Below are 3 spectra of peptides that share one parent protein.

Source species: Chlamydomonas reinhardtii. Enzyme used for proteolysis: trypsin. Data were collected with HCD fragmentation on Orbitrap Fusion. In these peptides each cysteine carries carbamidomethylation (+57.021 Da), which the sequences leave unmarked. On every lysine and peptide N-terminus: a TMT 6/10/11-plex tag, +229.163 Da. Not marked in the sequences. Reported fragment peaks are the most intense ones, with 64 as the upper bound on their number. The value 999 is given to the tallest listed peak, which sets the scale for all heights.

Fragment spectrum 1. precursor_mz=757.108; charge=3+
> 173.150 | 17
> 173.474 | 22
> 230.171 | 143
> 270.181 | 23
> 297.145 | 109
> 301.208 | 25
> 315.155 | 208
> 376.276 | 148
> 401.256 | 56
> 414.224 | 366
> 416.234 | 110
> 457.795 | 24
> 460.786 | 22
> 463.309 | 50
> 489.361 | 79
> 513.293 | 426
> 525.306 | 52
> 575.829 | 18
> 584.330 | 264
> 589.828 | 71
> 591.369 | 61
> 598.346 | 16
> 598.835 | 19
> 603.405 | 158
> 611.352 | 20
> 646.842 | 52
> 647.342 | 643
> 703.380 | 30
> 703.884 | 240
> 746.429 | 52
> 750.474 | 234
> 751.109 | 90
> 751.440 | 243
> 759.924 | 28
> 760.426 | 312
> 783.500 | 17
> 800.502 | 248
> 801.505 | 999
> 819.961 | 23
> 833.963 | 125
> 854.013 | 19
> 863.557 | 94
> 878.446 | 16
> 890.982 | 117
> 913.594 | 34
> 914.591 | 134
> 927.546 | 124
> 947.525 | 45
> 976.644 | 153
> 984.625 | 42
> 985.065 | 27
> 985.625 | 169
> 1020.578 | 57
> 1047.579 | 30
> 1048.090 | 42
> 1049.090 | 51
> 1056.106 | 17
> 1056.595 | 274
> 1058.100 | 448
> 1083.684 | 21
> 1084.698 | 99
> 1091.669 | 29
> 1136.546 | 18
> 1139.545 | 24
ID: ADFKEEDLLFNLK (confident, 99%)
Peak labels:
> 173.150 | 17 (?)
> 173.474 | 22 (?)
> 230.171 | 143 (cleaved tag)
> 270.181 | 23 (?)
> 297.145 | 109 (?)
> 301.208 | 25 (b1)
> 315.155 | 208 (?)
> 376.276 | 148 (y1)
> 401.256 | 56 (?)
> 414.224 | 366 (?)
> 416.234 | 110 (b2)
> 457.795 | 24 (?)
> 460.786 | 22 (b4++)
> 463.309 | 50 (?)
> 489.361 | 79 (y2)
> 513.293 | 426 (?)
> 525.306 | 52 (b5++)
> 575.829 | 18 (?)
> 584.330 | 264 (?)
> 589.828 | 71 (b6++)
> 591.369 | 61 (?)
> 598.346 | 16 (?)
> 598.835 | 19 (?)
> 603.405 | 158 (y3)
> 611.352 | 20 (?)
> 646.842 | 52 (?)
> 647.342 | 643 (b7++)
> 703.380 | 30 (?)
> 703.884 | 240 (b8++)
> 746.429 | 52 (?)
> 750.474 | 234 (y4)
> 751.109 | 90 (parent-H2O+++)
> 751.440 | 243 (parent-NH3+++)
> 759.924 | 28 (?)
> 760.426 | 312 (b9++)
> 783.500 | 17 (?)
> 800.502 | 248 (?)
> 801.505 | 999 (?)
> 819.961 | 23 (?)
> 833.963 | 125 (b10++)
> 854.013 | 19 (y10++)
> 863.557 | 94 (y5)
> 878.446 | 16 (?)
> 890.982 | 117 (b11++)
> 913.594 | 34 (?)
> 914.591 | 134 (?)
> 927.546 | 124 (y11++)
> 947.525 | 45 (b12++)
> 976.644 | 153 (y6)
> 984.625 | 42 (?)
> 985.065 | 27 (y12++)
> 985.625 | 169 (?)
> 1020.578 | 57 (?)
> 1047.579 | 30 (?)
> 1048.090 | 42 (?)
> 1049.090 | 51 (?)
> 1056.106 | 17 (?)
> 1056.595 | 274 (?)
> 1058.100 | 448 (?)
> 1083.684 | 21 (?)
> 1084.698 | 99 (?)
> 1091.669 | 29 (y7)
> 1136.546 | 18 (?)
> 1139.545 | 24 (?)

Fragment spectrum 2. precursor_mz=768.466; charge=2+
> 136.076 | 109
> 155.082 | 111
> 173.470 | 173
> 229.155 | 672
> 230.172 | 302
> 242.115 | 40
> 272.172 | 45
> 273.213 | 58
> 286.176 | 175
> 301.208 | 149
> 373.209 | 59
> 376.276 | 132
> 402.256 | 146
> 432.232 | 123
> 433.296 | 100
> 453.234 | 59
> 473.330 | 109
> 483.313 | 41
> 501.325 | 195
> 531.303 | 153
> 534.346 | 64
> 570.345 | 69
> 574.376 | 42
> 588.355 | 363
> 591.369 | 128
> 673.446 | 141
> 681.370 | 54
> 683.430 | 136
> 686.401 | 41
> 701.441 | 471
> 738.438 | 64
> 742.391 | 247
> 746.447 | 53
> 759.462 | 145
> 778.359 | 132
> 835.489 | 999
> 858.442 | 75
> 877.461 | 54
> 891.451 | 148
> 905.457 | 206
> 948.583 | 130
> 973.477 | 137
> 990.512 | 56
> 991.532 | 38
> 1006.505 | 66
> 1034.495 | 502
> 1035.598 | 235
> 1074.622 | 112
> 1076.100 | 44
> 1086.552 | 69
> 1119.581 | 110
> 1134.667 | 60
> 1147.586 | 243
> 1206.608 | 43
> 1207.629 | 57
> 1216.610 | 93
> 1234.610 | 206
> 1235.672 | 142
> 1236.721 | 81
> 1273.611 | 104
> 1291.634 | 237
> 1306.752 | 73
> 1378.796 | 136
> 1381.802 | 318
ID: ATVSLPFGTGK (confident, 99%)
Peak labels:
> 136.076 | 109 (?)
> 155.082 | 111 (?)
> 173.470 | 173 (?)
> 229.155 | 672 (?)
> 230.172 | 302 (cleaved tag)
> 242.115 | 40 (?)
> 272.172 | 45 (?)
> 273.213 | 58 (a1)
> 286.176 | 175 (?)
> 301.208 | 149 (b1)
> 373.209 | 59 (?)
> 376.276 | 132 (y1)
> 402.256 | 146 (b2)
> 432.232 | 123 (?)
> 433.296 | 100 (y2)
> 453.234 | 59 (?)
> 473.330 | 109 (a3)
> 483.313 | 41 (b3-H2O)
> 501.325 | 195 (b3)
> 531.303 | 153 (?)
> 534.346 | 64 (y3)
> 570.345 | 69 (b4-H2O)
> 574.376 | 42 (?)
> 588.355 | 363 (b4)
> 591.369 | 128 (y4)
> 673.446 | 141 (a5)
> 681.370 | 54 (?)
> 683.430 | 136 (b5-H2O)
> 686.401 | 41 (?)
> 701.441 | 471 (b5)
> 738.438 | 64 (y5)
> 742.391 | 247 (?)
> 746.447 | 53 (?)
> 759.462 | 145 (parent-H2O++)
> 778.359 | 132 (?)
> 835.489 | 999 (y6)
> 858.442 | 75 (?)
> 877.461 | 54 (?)
> 891.451 | 148 (?)
> 905.457 | 206 (?)
> 948.583 | 130 (y7)
> 973.477 | 137 (?)
> 990.512 | 56 (?)
> 991.532 | 38 (?)
> 1006.505 | 66 (?)
> 1034.495 | 502 (?)
> 1035.598 | 235 (y8)
> 1074.622 | 112 (?)
> 1076.100 | 44 (?)
> 1086.552 | 69 (?)
> 1119.581 | 110 (?)
> 1134.667 | 60 (y9)
> 1147.586 | 243 (?)
> 1206.608 | 43 (?)
> 1207.629 | 57 (?)
> 1216.610 | 93 (?)
> 1234.610 | 206 (?)
> 1235.672 | 142 (?)
> 1236.721 | 81 (?)
> 1273.611 | 104 (?)
> 1291.634 | 237 (?)
> 1306.752 | 73 (?)
> 1378.796 | 136 (?)
> 1381.802 | 318 (?)

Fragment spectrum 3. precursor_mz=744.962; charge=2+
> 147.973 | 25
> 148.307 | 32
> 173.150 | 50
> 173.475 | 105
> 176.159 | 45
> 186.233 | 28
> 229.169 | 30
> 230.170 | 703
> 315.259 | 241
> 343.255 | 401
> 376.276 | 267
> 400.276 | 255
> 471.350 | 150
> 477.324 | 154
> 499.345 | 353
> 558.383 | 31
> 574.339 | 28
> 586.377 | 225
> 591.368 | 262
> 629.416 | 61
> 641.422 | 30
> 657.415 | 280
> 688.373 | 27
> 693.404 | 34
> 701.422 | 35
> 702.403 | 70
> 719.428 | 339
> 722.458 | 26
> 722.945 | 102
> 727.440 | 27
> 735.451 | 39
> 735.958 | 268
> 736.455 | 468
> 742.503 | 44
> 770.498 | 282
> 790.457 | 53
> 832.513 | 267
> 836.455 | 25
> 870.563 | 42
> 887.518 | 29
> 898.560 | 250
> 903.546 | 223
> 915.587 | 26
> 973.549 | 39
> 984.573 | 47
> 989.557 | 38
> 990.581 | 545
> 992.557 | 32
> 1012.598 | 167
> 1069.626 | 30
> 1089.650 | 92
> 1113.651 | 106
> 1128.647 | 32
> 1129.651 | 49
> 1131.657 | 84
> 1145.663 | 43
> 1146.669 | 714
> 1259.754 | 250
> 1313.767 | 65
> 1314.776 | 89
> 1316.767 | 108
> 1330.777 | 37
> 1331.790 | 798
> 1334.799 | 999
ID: IGVSALQNTK (confident, 99%)
Peak labels:
> 147.973 | 25 (?)
> 148.307 | 32 (?)
> 173.150 | 50 (?)
> 173.475 | 105 (?)
> 176.159 | 45 (?)
> 186.233 | 28 (?)
> 229.169 | 30 (?)
> 230.170 | 703 (cleaved tag)
> 315.259 | 241 (a1)
> 343.255 | 401 (b1)
> 376.276 | 267 (y1)
> 400.276 | 255 (b2)
> 471.350 | 150 (a3)
> 477.324 | 154 (y2)
> 499.345 | 353 (b3)
> 558.383 | 31 (a4)
> 574.339 | 28 (y3-NH3)
> 586.377 | 225 (b4)
> 591.368 | 262 (y3)
> 629.416 | 61 (a5)
> 641.422 | 30 (?)
> 657.415 | 280 (b5)
> 688.373 | 27 (?)
> 693.404 | 34 (?)
> 701.422 | 35 (y4-H2O)
> 702.403 | 70 (y4-NH3)
> 719.428 | 339 (y4)
> 722.458 | 26 (?)
> 722.945 | 102 (?)
> 727.440 | 27 (?)
> 735.451 | 39 (?)
> 735.958 | 268 (parent-H2O++)
> 736.455 | 468 (parent-NH3++)
> 742.503 | 44 (a6)
> 770.498 | 282 (b6)
> 790.457 | 53 (?)
> 832.513 | 267 (y5)
> 836.455 | 25 (?)
> 870.563 | 42 (a7)
> 887.518 | 29 (?)
> 898.560 | 250 (b7)
> 903.546 | 223 (y6)
> 915.587 | 26 (?)
> 973.549 | 39 (y7-NH3)
> 984.573 | 47 (?)
> 989.557 | 38 (?)
> 990.581 | 545 (y7)
> 992.557 | 32 (?)
> 1012.598 | 167 (b8)
> 1069.626 | 30 (?)
> 1089.650 | 92 (y8)
> 1113.651 | 106 (b9)
> 1128.647 | 32 (?)
> 1129.651 | 49 (y9-NH3)
> 1131.657 | 84 (?)
> 1145.663 | 43 (?)
> 1146.669 | 714 (y9)
> 1259.754 | 250 (?)
> 1313.767 | 65 (?)
> 1314.776 | 89 (?)
> 1316.767 | 108 (?)
> 1330.777 | 37 (?)
> 1331.790 | 798 (?)
> 1334.799 | 999 (?)

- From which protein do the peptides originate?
  Ribosomal protein (CHLRE_02g088900v5, A8I8Z4).

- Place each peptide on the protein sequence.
  ATVSLPFGTGK (121-131), ADFKEEDLLFNLK (238-250), IGVSALQNTK (284-293).

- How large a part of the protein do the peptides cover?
  Residues covered: 34; residues in the protein: 297; coverage: 11%.